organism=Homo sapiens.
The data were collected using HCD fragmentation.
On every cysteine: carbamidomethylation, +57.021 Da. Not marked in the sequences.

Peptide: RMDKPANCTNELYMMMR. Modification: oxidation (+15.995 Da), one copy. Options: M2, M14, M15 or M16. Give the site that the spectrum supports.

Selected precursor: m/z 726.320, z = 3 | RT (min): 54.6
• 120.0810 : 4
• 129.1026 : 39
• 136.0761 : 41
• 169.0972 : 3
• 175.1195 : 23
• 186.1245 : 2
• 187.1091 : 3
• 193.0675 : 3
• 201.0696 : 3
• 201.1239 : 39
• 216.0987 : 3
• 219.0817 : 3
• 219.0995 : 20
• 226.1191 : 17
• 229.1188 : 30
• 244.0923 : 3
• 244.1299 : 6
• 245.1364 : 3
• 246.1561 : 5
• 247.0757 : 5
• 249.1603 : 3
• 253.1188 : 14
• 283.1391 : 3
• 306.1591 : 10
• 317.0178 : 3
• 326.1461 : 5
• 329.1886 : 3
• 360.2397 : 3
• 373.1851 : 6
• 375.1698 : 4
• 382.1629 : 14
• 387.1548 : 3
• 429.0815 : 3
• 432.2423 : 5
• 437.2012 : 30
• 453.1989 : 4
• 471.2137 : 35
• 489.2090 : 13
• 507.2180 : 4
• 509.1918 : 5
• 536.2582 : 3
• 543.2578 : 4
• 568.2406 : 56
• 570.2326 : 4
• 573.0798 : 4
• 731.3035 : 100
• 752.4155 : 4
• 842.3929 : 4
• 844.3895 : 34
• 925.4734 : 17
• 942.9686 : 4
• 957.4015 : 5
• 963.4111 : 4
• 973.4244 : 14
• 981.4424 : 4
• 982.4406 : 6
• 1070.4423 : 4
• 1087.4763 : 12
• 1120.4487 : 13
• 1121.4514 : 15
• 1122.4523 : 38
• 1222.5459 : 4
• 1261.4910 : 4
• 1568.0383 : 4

The evidence from y4 at 568.2406, y5 at 731.3035 and y6 at 844.3895 fits M2 and not M14. Ion(s) y4 at 568.2406, y5 at 731.3035 and y6 at 844.3895: match for M2, no match for M15. Ion(s) y4 at 568.2406, y5 at 731.3035 and y6 at 844.3895: match for M2, no match for M16. The modified residue is M2: RM[+15.9949]DKPANCTNELYMMMR.

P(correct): 99%
Explained peaks:
ion	m/z
immonium Y	136.08
internal PA	169.10
y1	175.12
internal TN	216.10
y3(2+)	219.10
internal NE	244.09
internal DK	244.13
internal PAN	283.14
y2	306.16
y3	437.20
y4	568.24
y5	731.30
y6	844.39
y7	973.42
y8-NH3	1070.44
y8	1087.48